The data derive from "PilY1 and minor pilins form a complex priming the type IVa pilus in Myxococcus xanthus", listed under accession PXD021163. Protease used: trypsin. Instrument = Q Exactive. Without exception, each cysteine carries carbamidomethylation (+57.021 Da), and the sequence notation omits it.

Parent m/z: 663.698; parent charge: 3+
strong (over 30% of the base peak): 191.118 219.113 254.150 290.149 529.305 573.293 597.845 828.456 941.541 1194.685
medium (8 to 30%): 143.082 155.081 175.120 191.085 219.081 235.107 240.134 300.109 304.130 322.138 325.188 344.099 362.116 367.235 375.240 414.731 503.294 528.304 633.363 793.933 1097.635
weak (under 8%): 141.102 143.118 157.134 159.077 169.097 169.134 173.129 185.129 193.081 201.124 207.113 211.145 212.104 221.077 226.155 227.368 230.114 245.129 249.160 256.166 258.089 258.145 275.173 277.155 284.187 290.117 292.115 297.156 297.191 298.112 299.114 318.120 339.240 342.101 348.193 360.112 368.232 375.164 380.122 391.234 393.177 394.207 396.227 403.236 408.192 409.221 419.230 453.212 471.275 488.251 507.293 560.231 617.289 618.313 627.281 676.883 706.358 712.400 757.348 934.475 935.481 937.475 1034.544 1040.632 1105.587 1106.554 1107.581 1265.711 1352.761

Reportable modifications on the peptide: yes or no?
No modification to report.

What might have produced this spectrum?
1) FAALYASAPGVLPLDKAER [0.99]

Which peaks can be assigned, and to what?
175.120 -> y(1) +R; 503.294 -> y(4) +KAE; 618.313 -> y(5) +D; 828.456 -> y(7) +PL; 414.731 -> y(7)^2+; 941.541 -> y(8) +L; 471.275 -> y(8)^2+; 1097.635 -> y(10) +GV; 1194.685 -> y(11) +P; 597.845 -> y(11)^2+; 1265.711 -> y(12) +A; 633.363 -> y(12)^2+; 1352.761 -> y(13) +S; 676.883 -> y(13)^2+; 712.400 -> y(14)^2+ +A; 793.933 -> y(15)^2+ +Y; 219.113 -> b(2) +FA; 290.149 -> b(3) +A; 403.236 -> b(4) +L; 706.358 -> b(7)-H2O; 191.118 -> a(2); 375.240 -> a(4); 141.102 -> internal AP-CO; 143.082 -> internal AA; 155.081 -> internal PG; 157.134 -> internal AL-CO; 159.077 -> internal AS; 169.097 -> internal AP; 185.129 -> internal AL; 207.113 -> internal YA-CO; 211.145 -> internal LP; 212.104 -> internal ASA-H2O; 230.114 -> internal ASA; 235.107 -> internal YA; 249.160 -> internal LY-CO; 254.150 -> internal PGV; 256.166 -> internal AAL; 277.155 -> internal LY; 304.130 -> internal YAS-H2O; 322.138 -> internal YAS; 325.188 -> internal APGV; 348.193 -> internal ALY; 367.235 -> internal PGVL; 393.177 -> internal YASA; 419.230 -> internal AALY

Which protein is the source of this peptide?
Uncharacterized protein (MXAN_6116, Q1CZC2), residues 170 to 188.